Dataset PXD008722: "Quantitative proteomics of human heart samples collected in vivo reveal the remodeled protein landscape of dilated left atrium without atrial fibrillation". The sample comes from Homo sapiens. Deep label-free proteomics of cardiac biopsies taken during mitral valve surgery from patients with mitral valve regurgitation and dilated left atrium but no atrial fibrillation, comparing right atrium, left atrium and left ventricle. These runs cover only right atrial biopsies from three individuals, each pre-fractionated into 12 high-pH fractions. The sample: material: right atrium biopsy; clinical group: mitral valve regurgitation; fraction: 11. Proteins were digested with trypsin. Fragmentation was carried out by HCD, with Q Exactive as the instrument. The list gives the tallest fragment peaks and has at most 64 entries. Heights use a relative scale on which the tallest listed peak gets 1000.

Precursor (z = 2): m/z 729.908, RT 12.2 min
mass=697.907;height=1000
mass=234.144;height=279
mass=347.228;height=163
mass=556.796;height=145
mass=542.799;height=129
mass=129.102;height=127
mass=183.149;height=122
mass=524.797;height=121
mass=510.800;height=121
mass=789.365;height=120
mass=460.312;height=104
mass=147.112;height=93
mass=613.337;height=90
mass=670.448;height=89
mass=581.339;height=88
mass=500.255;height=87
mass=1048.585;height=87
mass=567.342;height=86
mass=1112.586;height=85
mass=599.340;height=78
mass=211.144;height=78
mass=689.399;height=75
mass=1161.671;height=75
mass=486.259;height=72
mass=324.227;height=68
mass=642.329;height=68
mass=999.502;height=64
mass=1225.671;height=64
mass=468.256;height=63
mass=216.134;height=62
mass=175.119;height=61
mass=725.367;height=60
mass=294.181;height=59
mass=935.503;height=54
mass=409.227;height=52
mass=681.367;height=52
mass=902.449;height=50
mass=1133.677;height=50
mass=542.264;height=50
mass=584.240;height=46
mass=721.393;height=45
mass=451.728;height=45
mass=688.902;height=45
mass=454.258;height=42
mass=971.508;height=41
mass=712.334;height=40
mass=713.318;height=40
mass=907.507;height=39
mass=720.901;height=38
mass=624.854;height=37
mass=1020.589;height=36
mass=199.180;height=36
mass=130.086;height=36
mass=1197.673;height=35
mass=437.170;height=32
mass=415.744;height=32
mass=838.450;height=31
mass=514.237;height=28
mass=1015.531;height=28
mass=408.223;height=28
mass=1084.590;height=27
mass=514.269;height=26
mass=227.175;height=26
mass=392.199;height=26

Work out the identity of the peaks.
y1-18 129.10 | y1-17 130.09 | y1 147.11 | y2-18 216.13 | y2 234.14 | PIL internal 324.23 | y3 347.23 | y4 460.31 | b9^2 500.26 | b5 514.24 | b10^2 556.80 | b11^2 613.34 | b6 642.33 | y6 670.45 | p-64^2 697.91 | p-18^2 720.90 | p-17^2 721.39 | b7-64 725.37 | b7 789.37 | b9-64 935.50 | a9 971.51 | b9 999.50 | b10-64 1048.59 | a10 1084.59 | b10 1112.59 | b11-64 1161.67 | a11 1197.67 | b11 1225.67

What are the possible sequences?
GGRENKM(ox)PILISK
Confidence: high, 99%

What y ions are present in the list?
y1, y2, y3, y4 and y6.

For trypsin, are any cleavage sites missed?
2 found, after R3 and K6.

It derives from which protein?
Alpha-1-syntrophin (SNTA1, Q13424), residues 104 to 116.

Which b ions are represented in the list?
b5, b6, b7, b9, b10 and b11.